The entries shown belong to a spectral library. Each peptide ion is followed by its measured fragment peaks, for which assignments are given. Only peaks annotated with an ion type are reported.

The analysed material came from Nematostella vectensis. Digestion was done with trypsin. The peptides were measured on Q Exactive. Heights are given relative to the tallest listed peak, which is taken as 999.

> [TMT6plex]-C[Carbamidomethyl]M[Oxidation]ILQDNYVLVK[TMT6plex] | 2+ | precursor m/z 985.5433
mz:136.075 int:142 [Y immonium]
mz:230.170 int:999 [whole tag]
mz:362.204 int:104 [a1]
mz:376.275 int:689 [y1]
mz:390.200 int:224 [b1]
mz:473.237 int:178 [b2-CH4SO]
mz:475.343 int:308 [y2]
mz:492.208 int:27 [int DNYV]
mz:537.235 int:95 [b2]
mz:586.321 int:187 [b3-CH4SO]
mz:588.427 int:344 [y3]
mz:622.323 int:81 [a3]
mz:650.319 int:124 [b3]
mz:670.465 int:26 [y4-NH3]
mz:687.493 int:139 [y4]
mz:699.403 int:171 [b4-CH4SO]
mz:763.401 int:91 [b4]
mz:827.459 int:127 [b5-CH4SO]
mz:850.558 int:54 [y5]
mz:891.463 int:48 [b5]
mz:942.488 int:207 [b6-CH4SO]
mz:964.600 int:213 [y6]
mz:977.031 int:48 [precursor-NH3++]
mz:1006.484 int:55 [b6]
mz:1056.531 int:116 [b7-CH4SO]
mz:1079.625 int:124 [y7]
mz:1120.529 int:40 [b7]
mz:1190.656 int:39 [y8-NH3]
mz:1207.688 int:119 [y8]
mz:1219.594 int:167 [b8-CH4SO]
mz:1255.595 int:32 [a8]
mz:1283.589 int:58 [b8]
mz:1318.664 int:146 [b9-CH4SO]
mz:1320.767 int:158 [y9]
mz:1382.655 int:45 [b9]
mz:1431.746 int:118 [b10-CH4SO]
mz:1433.850 int:56 [y10]
mz:1495.745 int:32 [b10]
mz:1516.885 int:47 [y11-CH4SO]
mz:1530.813 int:87 [b11-CH4SO]
Probability correct: 99%

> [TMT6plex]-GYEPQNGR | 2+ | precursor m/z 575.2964
mz:101.071 int:34 [Q immonium]
mz:102.055 int:50 [E immonium]
mz:112.087 int:159 [R-NH3 immonium]
mz:136.075 int:57 [Y immonium]
mz:157.108 int:35 [y1-H2O]
mz:158.092 int:219 [y1-NH3]
mz:172.071 int:45 [int NG]
mz:175.119 int:415 [y1]
mz:215.113 int:77 [y2-NH3]
mz:226.118 int:195 [int PQ]
mz:230.169 int:459 [whole tag]
mz:232.139 int:79 [y2]
mz:243.108 int:15 [int QN]
mz:259.196 int:52 [a1]
mz:286.149 int:29 [y5++]
mz:287.190 int:153 [b1]
mz:293.111 int:14 [int YE]
mz:329.155 int:103 [y3-NH3]
mz:340.160 int:41 [int PQN]
mz:346.182 int:47 [y3]
mz:397.182 int:56 [int PQNG]
mz:422.259 int:160 [a2]
mz:450.253 int:290 [b2]
mz:457.214 int:22 [y4-NH3]
mz:551.301 int:257 [a3]
mz:554.265 int:168 [y5-NH3]
mz:561.283 int:30 [b3-H2O]
mz:571.292 int:760 [y5]
mz:579.295 int:999 [b3]
mz:676.346 int:63 [b4]
mz:682.322 int:24 [y6-H2O]
mz:700.333 int:52 [y6]
mz:776.415 int:89 [a5]
mz:804.406 int:161 [b5]
mz:863.397 int:65 [y7]
mz:890.448 int:23 [a6]
mz:918.448 int:90 [b6]
Probability correct: 99%

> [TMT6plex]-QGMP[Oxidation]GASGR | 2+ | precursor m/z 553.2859
mz:104.053 int:37 [M immonium]
mz:112.087 int:316 [R-NH3 immonium]
mz:143.081 int:31 [int P[Oxidation]G-CO]
mz:145.060 int:40 [int SG]
mz:157.108 int:59 [y1-H2O]
mz:158.092 int:606 [y1-NH3]
mz:171.076 int:159 [int P[Oxidation]G]
mz:175.119 int:701 [y1]
mz:215.113 int:269 [y2-NH3]
mz:230.170 int:999 [whole tag]
mz:232.140 int:130 [y2]
mz:242.113 int:186 [int P[Oxidation]GA]
mz:280.642 int:25 [y6++]
mz:302.145 int:226 [y3-NH3]
mz:319.172 int:85 [y3]
mz:329.144 int:114 [int P[Oxidation]GAS]
mz:330.233 int:384 [a1]
mz:358.228 int:475 [b1]
mz:373.182 int:50 [y4-NH3]
mz:386.166 int:67 [int P[Oxidation]GASG]
mz:387.254 int:30 [a2]
mz:390.208 int:49 [y4]
mz:415.249 int:576 [b2]
mz:447.230 int:52 [y5]
mz:518.295 int:412 [a3]
mz:542.267 int:26 [y6-H2O]
mz:543.251 int:423 [y6-NH3]
mz:546.290 int:954 [b3]
mz:560.277 int:604 [y6]
mz:659.337 int:42 [b4]
mz:674.287 int:30 [y7-NH3]
mz:688.361 int:36 [a5]
mz:691.316 int:109 [y7]
mz:716.358 int:497 [b5]
mz:730.330 int:33 [y8-H2O]
mz:731.311 int:56 [y8-NH3]
mz:748.338 int:814 [y8]
mz:759.399 int:256 [a6]
mz:787.394 int:378 [b6]
mz:846.430 int:63 [a7]
mz:856.419 int:34 [b7-H2O]
mz:874.426 int:208 [b7]
Probability correct: 99%

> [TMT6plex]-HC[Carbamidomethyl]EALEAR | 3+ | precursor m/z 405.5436
mz:102.055 int:250 [E immonium]
mz:110.071 int:164 [H immonium]
mz:112.087 int:59 [R-NH3 immonium]
mz:133.043 int:635 [C(cam) immonium]
mz:157.108 int:14 [y1-H2O]
mz:158.092 int:189 [y1-NH3]
mz:173.091 int:24 [int EA-CO]
mz:175.118 int:399 [y1]
mz:183.075 int:21 [int EA-H2O]
mz:201.086 int:49 [int EA]
mz:215.138 int:38 [int LE-CO]
mz:229.129 int:141 [y2-NH3]
mz:230.169 int:490 [whole tag]
mz:243.133 int:53 [int LE]
mz:244.644 int:16 [y4++]
mz:246.155 int:637 [y2]
mz:262.085 int:75 [int C[Carbamidomethyl]E-CO]
mz:272.068 int:22 [int C[Carbamidomethyl]E-H2O]
mz:290.079 int:59 [int C[Carbamidomethyl]E]
mz:296.158 int:19 [int EAL-H2O]
mz:314.170 int:60 [int EAL]
mz:339.233 int:684 [a1]
mz:343.106 int:23 [int C[Carbamidomethyl]EA-H2O]
mz:355.167 int:21 [b4-H2O++]
mz:361.116 int:49 [int C[Carbamidomethyl]EA]
mz:367.228 int:999 [b1]
mz:415.694 int:13 [y7-H2O++]
mz:471.252 int:22 [y4-NH3]
mz:488.281 int:353 [y4]
mz:499.263 int:557 [a2]
mz:527.258 int:443 [b2]
mz:542.288 int:14 [y5-NH3]
mz:559.317 int:387 [y5]
mz:628.305 int:313 [a3]
mz:656.300 int:549 [b3]
mz:670.349 int:85 [y6-H2O]
mz:688.359 int:106 [y6]
mz:699.342 int:27 [a4]
mz:727.337 int:238 [b4]
mz:848.389 int:28 [y7]
Probability correct: 99%